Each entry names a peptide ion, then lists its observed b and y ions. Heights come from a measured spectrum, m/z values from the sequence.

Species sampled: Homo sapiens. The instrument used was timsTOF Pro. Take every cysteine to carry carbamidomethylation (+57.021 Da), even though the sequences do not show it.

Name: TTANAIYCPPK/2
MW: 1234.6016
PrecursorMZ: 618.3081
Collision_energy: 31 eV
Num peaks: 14
244.17 760 y2
274.14 382 b3
341.22 999 y3
388.18 191 b4
459.22 354 b5
501.25 674 y4
572.30 330 b6
664.31 956 y5
777.40 765 y6
848.43 421 y7
895.40 421 b8
962.48 449 y8
1033.51 100 y9
1134.56 234 y10

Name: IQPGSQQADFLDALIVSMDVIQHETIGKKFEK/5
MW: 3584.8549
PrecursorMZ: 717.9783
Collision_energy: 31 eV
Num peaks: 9
242.15 999 b2
611.31 613 b6
739.37 439 b7
810.41 424 b8
836.46 484 y14(2+)
901.98 719 y15(2+)
925.44 348 b9
945.49 825 y16(2+)
1257.69 666 y22(2+)

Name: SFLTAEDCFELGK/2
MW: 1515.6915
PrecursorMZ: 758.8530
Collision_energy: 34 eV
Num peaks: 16
235.11 999 b2
317.22 210 y3
348.19 188 b3
446.26 385 y4
449.24 686 b4
520.28 163 b5
593.33 324 y5
649.32 169 b6
753.36 111 y6
764.35 255 b7
868.39 28 y7
924.38 199 b8
997.43 285 y8
1068.47 515 y9
1169.51 387 y10
1282.60 133 y11

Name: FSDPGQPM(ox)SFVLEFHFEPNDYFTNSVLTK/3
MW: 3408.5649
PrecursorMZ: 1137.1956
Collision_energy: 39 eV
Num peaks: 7
447.19 999 b4
504.21 891 b5
632.27 859 b6
979.97 70 y16(2+)
1006.45 914 b17(2+)
1101.03 434 y18(2+)
1389.66 837 y23(2+)

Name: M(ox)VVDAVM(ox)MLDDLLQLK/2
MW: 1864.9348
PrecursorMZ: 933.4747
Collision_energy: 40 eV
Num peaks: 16
247.11 699 b2
346.18 490 b3
388.26 999 y3
461.21 470 b4
501.34 495 y4
532.24 654 b5
631.31 365 b6
778.35 280 b7
844.48 460 y7
909.39 50 b8
957.56 205 y8
1022.47 460 b9
1088.60 105 y9
1235.64 589 y10
1334.71 210 y11
1520.77 105 y13

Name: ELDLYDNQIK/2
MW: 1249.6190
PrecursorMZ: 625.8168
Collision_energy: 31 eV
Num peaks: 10
260.20 454 y2
358.16 999 b3
388.26 246 y3
471.24 319 b4
502.30 782 y4
617.33 261 y5
780.39 328 y6
893.47 792 y7
991.44 261 b8
1008.50 333 y8

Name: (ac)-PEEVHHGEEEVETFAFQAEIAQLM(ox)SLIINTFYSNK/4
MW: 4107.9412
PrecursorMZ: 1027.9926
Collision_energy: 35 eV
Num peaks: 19
261.16 638 y2
348.19 895 y3
511.25 999 y4
550.29 539 y9(2+)
634.28 625 b5
650.35 809 y11(2+)
658.32 564 y5
759.37 521 y6
844.44 693 y14(2+)
846.36 429 b14(2+)
873.41 809 y7
936.50 325 y16(2+)
955.42 631 b16(2+)
986.49 968 y8
1036.54 282 y18(2+)
1099.58 864 y9
1100.57 362 y19(2+)
1212.66 441 y10
1299.69 337 y11

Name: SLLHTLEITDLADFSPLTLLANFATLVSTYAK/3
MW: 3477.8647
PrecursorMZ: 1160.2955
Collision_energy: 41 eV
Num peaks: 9
381.21 305 y3
569.29 390 y5
668.36 78 y6
882.49 765 y8
912.02 999 y17(2+)
953.53 418 y9
1133.12 383 b21(2+)
1214.64 262 y11
1236.68 411 b11

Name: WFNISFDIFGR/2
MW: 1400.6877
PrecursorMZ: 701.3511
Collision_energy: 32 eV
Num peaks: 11
334.15 410 b2
379.21 757 y3
448.20 505 b3
492.29 999 y4
561.28 631 b4
607.32 841 y5
648.31 988 b5
754.39 967 y6
841.42 589 y7
954.50 736 y8
1068.55 547 y9

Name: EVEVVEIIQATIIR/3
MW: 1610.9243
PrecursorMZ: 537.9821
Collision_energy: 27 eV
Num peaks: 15
229.12 738 b2
351.22 818 y6(2+)
358.16 681 b3
401.29 664 y3
407.76 738 y7(2+)
457.23 897 b4
502.33 369 y4
556.30 573 b5
573.37 999 y5
685.34 738 b6
701.43 823 y6
798.42 454 b7
814.51 426 y7
927.60 255 y8
1056.64 307 y9

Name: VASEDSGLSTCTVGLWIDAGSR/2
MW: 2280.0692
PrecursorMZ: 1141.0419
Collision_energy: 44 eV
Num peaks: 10
319.17 989 y3
387.19 198 b4
505.24 114 y5
618.32 999 y6
759.35 385 b8
804.40 531 y7
846.38 520 b9
917.48 884 y8
1174.62 614 y11
1522.73 94 y14

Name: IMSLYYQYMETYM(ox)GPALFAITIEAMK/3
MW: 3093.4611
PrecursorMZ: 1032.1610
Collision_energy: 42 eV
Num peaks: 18
245.13 818 b2
332.16 475 b3
478.23 219 y4
591.32 450 y5
608.31 362 b5
652.87 487 y12(2+)
692.36 518 y6
754.90 999 y14(2+)
771.37 780 b6
805.45 343 y7
836.43 537 y15(2+)
876.49 219 y8
899.43 699 b7
1023.55 219 y9
1062.50 381 b8
1193.54 150 b9
1361.75 262 y13
1425.68 362 y24(2+)

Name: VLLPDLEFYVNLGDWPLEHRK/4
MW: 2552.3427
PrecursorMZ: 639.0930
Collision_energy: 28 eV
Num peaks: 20
213.16 430 b2
303.21 472 y2
326.24 127 b3
483.27 587 y7(2+)
538.32 999 b5
569.29 636 y9(2+)
569.32 321 y4
651.41 412 b6
682.40 593 y5
682.86 497 y11(2+)
732.39 926 y12(2+)
779.45 563 y6
780.45 854 b7
813.92 563 y13(2+)
887.46 266 y14(2+)
927.52 557 b8
951.98 418 y15(2+)
965.53 424 y7
1066.03 478 y17(2+)
1090.58 297 b9

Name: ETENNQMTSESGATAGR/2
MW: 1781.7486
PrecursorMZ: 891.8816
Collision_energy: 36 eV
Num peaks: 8
532.28 481 y6
619.32 353 y7
748.36 894 y8
835.39 699 y9
936.44 999 y10
1164.45 300 b10
1195.54 518 y12
1309.58 278 y13